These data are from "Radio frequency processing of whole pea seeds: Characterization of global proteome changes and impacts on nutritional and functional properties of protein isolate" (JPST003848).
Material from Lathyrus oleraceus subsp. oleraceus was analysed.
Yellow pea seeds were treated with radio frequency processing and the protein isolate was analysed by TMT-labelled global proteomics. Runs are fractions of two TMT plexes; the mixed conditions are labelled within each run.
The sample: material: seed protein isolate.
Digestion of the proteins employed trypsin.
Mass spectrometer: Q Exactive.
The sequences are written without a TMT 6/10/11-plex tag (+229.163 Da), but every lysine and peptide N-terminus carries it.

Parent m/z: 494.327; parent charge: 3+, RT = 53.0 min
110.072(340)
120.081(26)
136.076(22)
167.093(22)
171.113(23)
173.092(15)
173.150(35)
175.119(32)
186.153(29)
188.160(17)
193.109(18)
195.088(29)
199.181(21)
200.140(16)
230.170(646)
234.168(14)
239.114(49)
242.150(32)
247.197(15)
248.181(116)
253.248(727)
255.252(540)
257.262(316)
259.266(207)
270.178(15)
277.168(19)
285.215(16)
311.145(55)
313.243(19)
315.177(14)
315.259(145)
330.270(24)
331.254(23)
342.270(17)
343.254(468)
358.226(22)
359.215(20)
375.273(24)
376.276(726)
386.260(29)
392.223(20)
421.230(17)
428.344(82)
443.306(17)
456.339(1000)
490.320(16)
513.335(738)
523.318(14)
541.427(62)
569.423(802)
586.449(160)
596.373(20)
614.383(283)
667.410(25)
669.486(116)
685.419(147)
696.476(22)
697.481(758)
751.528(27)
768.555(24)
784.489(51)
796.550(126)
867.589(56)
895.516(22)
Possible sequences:
* LLLQVATHK | 99%
Mods: only the fixed ones
Chemical formula: C63[13C]8H123N15[15N]2O16
Intensity explained: 71%
Measured neutral mass: 1479.959 Da
Order not shown by the fragments: none
Fragment ions:
110.072(340) H immonium
120.081(26) none
136.076(22) none
167.093(22) none
171.113(23) internal VA
173.092(15) internal AT
173.150(35) none
175.119(32) none
186.153(29) none
188.160(17) none
193.109(18) none
195.088(29) none
199.181(21) none
200.140(16) none
230.170(646) intact tag
234.168(14) none
239.114(49) internal TH
242.150(32) internal LQ
247.197(15) none
248.181(116) none
253.248(727) none
255.252(540) none
257.262(316) none
259.266(207) none
270.178(15) none
277.168(19) none
285.215(16) none
311.145(55) none
313.243(19) none
315.177(14) none
315.259(145) a1
330.270(24) none
331.254(23) none
342.270(17) none
343.254(468) b1
358.226(22) none
359.215(20) none
375.273(24) none
376.276(726) y1
386.260(29) none
392.223(20) none
421.230(17) none
428.344(82) a2
443.306(17) none
456.339(1000) b2
490.320(16) none
513.335(738) y2
523.318(14) none
541.427(62) a3
569.423(802) b3
586.449(160) none
596.373(20) y3-H2O
614.383(283) y3
667.410(25) y4-H2O
669.486(116) a4
685.419(147) y4
696.476(22) none
697.481(758) b4
751.528(27) none
768.555(24) a5
784.489(51) y5
796.550(126) b5
867.589(56) b6
895.516(22) y6-NH3